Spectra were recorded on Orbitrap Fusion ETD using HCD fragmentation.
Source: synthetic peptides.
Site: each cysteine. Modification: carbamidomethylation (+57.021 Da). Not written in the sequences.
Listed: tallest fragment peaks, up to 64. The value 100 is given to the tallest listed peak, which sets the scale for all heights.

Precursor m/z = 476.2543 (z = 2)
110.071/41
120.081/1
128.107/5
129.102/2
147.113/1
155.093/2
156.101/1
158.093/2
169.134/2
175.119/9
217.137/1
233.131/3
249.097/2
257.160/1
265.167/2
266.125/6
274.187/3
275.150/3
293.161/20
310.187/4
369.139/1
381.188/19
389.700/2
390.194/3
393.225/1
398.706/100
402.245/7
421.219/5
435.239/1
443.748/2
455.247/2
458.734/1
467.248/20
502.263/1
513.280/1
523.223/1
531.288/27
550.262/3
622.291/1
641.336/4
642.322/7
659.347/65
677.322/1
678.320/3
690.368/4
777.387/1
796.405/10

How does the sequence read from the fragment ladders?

Precursor at m/z 476.2543 and 2+, hence neutral mass 950.494 Da.

The y series is read from the C-terminus and starts from water plus a proton (19.018):
y1 175.119: +156.101 = R
y2 274.187: +99.068 = V
y3 402.245: +128.058 = Q
y4 531.288: +129.043 = E
y5 659.347: +128.059 = Q
y6 796.405: +137.058 = H
Spacing between the final y ion and MH+: 155.10 = L/I with the terminal +42.01

b ladder, starting at 1.007 for a proton, read from the N-terminus:
b1 156.101: +155.094 = L/I with the terminal +42.01
b2 293.161: +137.060 = H
b3 421.219: +128.058 = Q
b4 550.262: +129.043 = E
b5 678.320: +128.058 = Q
b6 777.387: +99.067 = V
The gap from the last b ion to the whole peptide (MH+, less water) is 156.10, which corresponds to R

The match is the peptide [+42.0106]-LHQEQVR. Its calculated mass is 950.493 Da. The masses do not tell L from I, so that choice is not read from the ladders.

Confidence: 0.85
Peak assignments: H immonium at 110.071 | a1 at 128.107 | b1 at 156.101 | y1-NH3 at 158.093 | y1 at 175.119 | y2-NH3 at 257.160 | a2 at 265.167 | internal HQ at 266.125 | y2 at 274.187 | b2-H2O at 275.150 | b2 at 293.161 | y6-H2O 2+ at 389.700 | y6-NH3 2+ at 390.194 | a3 at 393.225 | y6 2+ at 398.706 | y3 at 402.245 | b3 at 421.219 | p-H2O 2+ at 467.248 | y4-H2O at 513.280 | internal HQEQ at 523.223 | y4 at 531.288 | b4 at 550.262 | y5-H2O at 641.336 | y5-NH3 at 642.322 | y5 at 659.347 | b5 at 678.320 | b6 at 777.387 | y6 at 796.405